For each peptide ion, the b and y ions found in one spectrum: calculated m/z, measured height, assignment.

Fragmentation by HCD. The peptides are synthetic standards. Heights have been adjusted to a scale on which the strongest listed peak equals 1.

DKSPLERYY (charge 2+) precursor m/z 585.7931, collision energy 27
(182.081,0.03) y1; (244.129,0.61) b2; (331.161,0.47) b3; (345.145,0.02) y2
(372.190,0.01) y5++; (413.725,0.01) b7++; (420.716,0.12) y6++; (428.214,0.01) b4
(464.232,0.10) y7++; (495.256,0.06) b8++; (501.246,0.05) y3; (528.280,0.16) y8++
(541.298,0.01) b5; (630.288,0.05) y4; (670.341,0.01) b6; (743.372,0.05) y5
(826.442,0.01) b7; (840.425,1.00) y6; (927.457,0.70) y7; (989.505,0.01) b8

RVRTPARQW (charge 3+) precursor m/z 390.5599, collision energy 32
(205.097,0.16) y1; (206.643,0.53) b3++; (256.177,0.27) b2; (257.166,0.13) b4++
(329.177,0.15) y5++; (341.211,0.18) b6++; (419.262,0.37) b7++; (483.291,0.07) b8++
(489.257,0.11) y3; (507.286,0.27) y8++; (560.294,0.49) y4; (657.347,1.00) y5
(758.394,0.13) y6

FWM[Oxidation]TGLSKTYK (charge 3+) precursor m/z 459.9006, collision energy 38
(147.113,1.00) y1; (310.176,0.65) y2; (334.155,0.13) b2; (398.732,0.11) y7++
(411.224,0.77) y3; (449.256,0.15) y8++; (539.319,0.31) y4; (626.351,0.82) y5
(739.435,0.30) y6; (796.456,0.78) y7; (897.504,0.59) y8

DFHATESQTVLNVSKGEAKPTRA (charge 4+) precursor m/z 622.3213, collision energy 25
(222.632,0.01) y4++; (322.198,0.08) y6++; (381.888,0.01) y11+++; (394.664,0.03) b7++
(400.162,0.09) b3; (415.230,0.01) y8++; (419.902,0.03) y12+++; (444.257,0.16) y4
(457.597,0.15) y13+++; (458.693,0.05) b8++; (471.199,0.04) b4; (479.277,0.02) y9++
(490.619,0.09) y14+++; (509.217,0.19) b9++; (522.793,0.14) y10++; (524.302,0.11) y15+++
(558.751,0.04) b10++; (566.988,0.02) y16+++; (572.246,0.02) b5; (572.328,0.12) y11++
(595.999,0.03) y17+++; (615.293,0.05) b11++; (615.299,0.05) b17+++; (629.349,0.68) y12++
(639.013,0.02) y18+++; (643.389,0.03) y6; (672.695,0.10) y19+++; (685.891,1.00) y13++
(696.375,0.16) y20+++; (701.289,0.05) b6; (735.425,0.26) y14++; (742.061,0.06) y21+++
(785.949,0.23) y15++; (788.321,0.03) b7; (829.453,0.02) y8; (916.380,0.06) b8
(922.445,0.03) b17++; (1017.427,0.10) b9; (1044.580,0.01) y10; (1116.496,0.04) b10

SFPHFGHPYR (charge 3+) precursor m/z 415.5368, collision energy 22
(175.119,0.01) y1; (218.121,0.06) y3++; (235.108,0.10) b2; (235.113,0.10) b4++
(286.651,0.01) y4++; (315.161,0.01) y5++; (332.160,0.01) b3; (388.696,0.04) y6++
(405.688,0.02) b7++; (435.235,0.08) y3; (457.225,0.18) y7++; (469.219,0.01) b4
(505.751,1.00) y8++; (572.294,0.01) y4; (579.286,0.01) y9++; (629.315,0.04) y5
(673.309,0.01) b6; (776.384,0.10) y6; (810.368,0.01) b7; (913.443,0.01) y7

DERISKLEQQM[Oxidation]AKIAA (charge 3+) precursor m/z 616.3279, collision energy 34
(161.092,1.00) y2; (245.077,0.14) b2; (274.176,0.14) y3; (365.198,0.05) b6++
(401.178,0.32) b3; (402.271,0.11) y4; (421.740,0.23) b7++; (473.308,0.10) y5
(486.261,0.42) b8++; (514.262,0.31) b4; (550.291,0.22) b9++; (559.797,0.05) y10++
(601.294,0.46) b5; (614.320,0.23) b10++; (620.344,0.12) y6; (667.361,0.06) y12++
(687.838,0.17) b11++; (723.356,0.59) b12++; (729.389,0.54) b6; (748.402,0.09) y7
(787.404,0.62) b13++; (842.473,0.19) b7; (843.946,0.06) b14++; (971.516,0.18) b8
(1099.574,0.09) b9; (1227.633,0.08) b10

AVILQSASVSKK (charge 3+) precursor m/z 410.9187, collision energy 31
(147.113,0.21) y1; (171.113,0.61) b2; (274.674,0.03) y5++; (275.208,0.11) y2
(284.197,0.19) b3; (362.240,0.37) y3; (397.281,0.04) b4; (417.738,0.15) y8++
(461.308,0.13) y4; (474.280,0.32) y9++; (530.822,0.19) y10++; (548.340,0.37) y5
(619.377,0.26) y6; (706.409,1.00) y7; (834.468,0.62) y8; (947.552,0.23) y9

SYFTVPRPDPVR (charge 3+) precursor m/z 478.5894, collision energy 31
(175.119,0.14) y1; (251.103,0.15) b2; (370.214,0.01) y6++; (371.240,0.69) y3
(398.171,0.01) b3; (418.741,0.16) y7++; (468.275,0.11) y8++; (486.267,0.01) y4
(499.219,0.01) b4; (518.799,0.41) y9++; (583.320,0.10) y5; (592.333,1.00) y10++
(673.864,0.03) y11++; (836.474,0.01) y7

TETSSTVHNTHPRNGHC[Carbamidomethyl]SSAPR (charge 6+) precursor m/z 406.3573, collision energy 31
(136.589,0.08) y2++; (175.119,0.56) y1; (231.098,0.36) b2; (272.172,1.00) y2
(339.155,0.13) y6++; (343.209,0.22) y3; (422.196,0.09) b8++; (430.241,0.55) y4
(517.273,0.47) y5; (530.915,0.15) y14+++; (571.268,0.13) y10++; (576.601,0.33) y15+++
(609.624,0.10) y16+++; (619.794,0.36) y11++; (677.304,0.21) y6; (721.319,0.09) b20+++
(738.847,0.10) y13++; (795.869,0.19) y14++

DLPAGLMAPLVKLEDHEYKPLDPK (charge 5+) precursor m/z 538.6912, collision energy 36
(147.113,0.19) y1; (229.118,0.12) b2; (244.166,1.00) y2; (326.171,0.10) b3
(359.193,0.01) y3; (563.798,0.01) y9++; (567.314,0.02) b6; (569.329,0.05) y5
(608.668,0.01) y15+++; (621.312,0.01) y10++; (641.019,0.06) y16+++; (664.698,0.02) y17+++
(740.057,0.04) b20+++; (742.375,0.02) y12++; (806.422,0.02) y13++; (855.957,0.02) y14++
(860.488,0.03) y7; (961.025,0.03) y16++; (1061.056,0.01) b19++; (1062.064,0.02) y18++

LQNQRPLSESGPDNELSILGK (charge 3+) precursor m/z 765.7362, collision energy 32
(147.113,0.53) y1; (204.134,0.97) y2; (242.150,1.00) b2; (317.218,0.86) y3
(430.302,0.24) y4; (517.334,0.52) y5; (533.786,0.13) b9++; (543.295,0.69) y10++
(630.419,0.33) y6; (640.353,0.31) b5; (759.461,0.32) y7; (828.428,0.10) y16++
(833.395,0.15) b15++; (850.489,0.16) b7; (873.504,0.24) y8; (906.479,0.15) y17++
(937.521,0.20) b8; (988.531,0.31) y9; (1027.529,0.74) y19++; (1066.564,0.35) b9
(1085.584,0.33) y10; (1091.559,0.15) y20++; (1142.605,0.19) y11; (1153.596,0.22) b10
(1210.617,0.31) b11; (1229.637,0.17) y12